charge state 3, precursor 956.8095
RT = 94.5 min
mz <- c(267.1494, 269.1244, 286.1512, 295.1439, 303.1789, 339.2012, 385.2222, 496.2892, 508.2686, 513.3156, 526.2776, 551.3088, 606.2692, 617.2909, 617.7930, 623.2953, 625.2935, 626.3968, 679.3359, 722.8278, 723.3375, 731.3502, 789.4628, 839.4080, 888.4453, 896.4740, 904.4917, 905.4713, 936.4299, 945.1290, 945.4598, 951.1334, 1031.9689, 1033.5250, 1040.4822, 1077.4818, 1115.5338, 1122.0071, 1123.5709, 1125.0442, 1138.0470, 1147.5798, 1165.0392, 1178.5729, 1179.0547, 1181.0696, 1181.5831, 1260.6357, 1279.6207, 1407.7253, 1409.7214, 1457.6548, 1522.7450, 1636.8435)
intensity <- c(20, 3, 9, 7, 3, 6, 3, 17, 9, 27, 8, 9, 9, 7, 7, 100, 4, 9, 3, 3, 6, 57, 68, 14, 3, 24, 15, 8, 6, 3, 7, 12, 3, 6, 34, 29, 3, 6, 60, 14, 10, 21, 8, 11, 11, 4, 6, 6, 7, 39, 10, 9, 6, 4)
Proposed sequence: FFGRDPNAGDRIDFINEDYLPIQR
Certainty: 0.99
PTMs: none
Formula: C129H190N36O39
Precursor error: +2.6 ppm
Explained intensity: 80%
Backbone bonds with an ion: 14 of 23
Measured neutral mass: 2867.407 Da
Residues whose order the peaks leave open: G3-R4, P6-D10, F14-I15, P21-I22, Q23-R24
Fragment ions: 303.1789 -> y2, 513.3156 -> y4, 626.3968 -> y5, 789.4628 -> y6, 904.4917 -> y7, 1033.5250 -> y8, 1147.5798 -> y9, 1407.7253 -> y11, 1522.7450 -> y12, 896.4740 -> y14²⁺, 1123.5709 -> y19²⁺, 1181.0696 -> y20²⁺, 295.1439 -> b2, 508.2686 -> b4, 623.2953 -> b5, 1077.4818 -> b10, 617.2909 -> b11²⁺, 731.3502 -> b13²⁺, 1040.4822 -> b18²⁺, 1122.0071 -> b19²⁺, 1178.5729 -> b20²⁺, 286.1512 -> y2-NH3, 496.2892 -> y4-NH3, 945.4598 -> y15-NH3²⁺, 606.2692 -> b5-NH3, 722.8278 -> b13-NH3²⁺, 1031.9689 -> b18-NH3²⁺, 267.1494 -> a2, 951.1334 -> precursor-NH3³⁺, 339.2012 -> int. PIQ, 385.2222 -> int. DRI, 617.7930 -> b11²⁺ iso1

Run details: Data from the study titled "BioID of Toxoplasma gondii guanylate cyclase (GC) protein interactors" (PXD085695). The specimen is from Toxoplasma gondii RH. The sample was digested using trypsin. Spectrometer: Q Exactive.